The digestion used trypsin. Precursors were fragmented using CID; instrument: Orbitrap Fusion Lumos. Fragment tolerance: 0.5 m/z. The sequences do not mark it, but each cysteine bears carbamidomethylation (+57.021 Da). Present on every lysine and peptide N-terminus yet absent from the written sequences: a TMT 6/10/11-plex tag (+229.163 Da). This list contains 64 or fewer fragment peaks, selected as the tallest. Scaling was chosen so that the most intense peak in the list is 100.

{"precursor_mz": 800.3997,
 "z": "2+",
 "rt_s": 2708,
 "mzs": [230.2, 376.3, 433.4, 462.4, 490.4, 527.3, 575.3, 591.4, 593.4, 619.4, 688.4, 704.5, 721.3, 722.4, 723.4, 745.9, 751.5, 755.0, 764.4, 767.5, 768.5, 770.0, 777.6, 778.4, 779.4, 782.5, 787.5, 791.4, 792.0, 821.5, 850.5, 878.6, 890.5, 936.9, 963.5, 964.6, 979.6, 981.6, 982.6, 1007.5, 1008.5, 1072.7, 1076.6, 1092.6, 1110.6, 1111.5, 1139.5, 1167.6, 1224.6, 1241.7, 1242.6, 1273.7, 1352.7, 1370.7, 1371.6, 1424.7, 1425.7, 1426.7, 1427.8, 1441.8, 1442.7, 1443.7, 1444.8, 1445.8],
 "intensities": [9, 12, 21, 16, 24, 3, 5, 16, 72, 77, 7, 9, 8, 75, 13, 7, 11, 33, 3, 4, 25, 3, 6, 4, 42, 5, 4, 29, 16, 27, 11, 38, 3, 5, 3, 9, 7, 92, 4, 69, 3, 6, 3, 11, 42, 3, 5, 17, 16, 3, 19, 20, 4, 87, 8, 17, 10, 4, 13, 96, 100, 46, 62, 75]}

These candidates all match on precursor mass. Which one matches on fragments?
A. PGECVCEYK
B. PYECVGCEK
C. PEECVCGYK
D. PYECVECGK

It's D: PYECVECGK.

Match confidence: fairly high
Next best: PYECIDCGK (very low)
Labelled peaks (best match): y1 at 376.3, y2 at 433.4, y3 at 593.4, y4 at 722.4, y5 at 821.5, y6 at 981.6, y7 at 1110.6, y8 at 1273.7, b2 at 490.4, b3 at 619.4, b4 at 779.4, b5 at 878.6, b6 at 1007.5, b7 at 1167.6, b8 at 1224.6, y4-H2O at 704.5, y6-H2O at 963.5, y6-NH3 at 964.6, y7-H2O at 1092.6, a2 at 462.4, a3 at 591.4, a5 at 850.5, a6 at 979.6, a7 at 1139.5, p-H2O(2+) at 791.4, y4+i at 723.4, y6+i at 982.6, b6+i at 1008.5, y7+i at 1111.5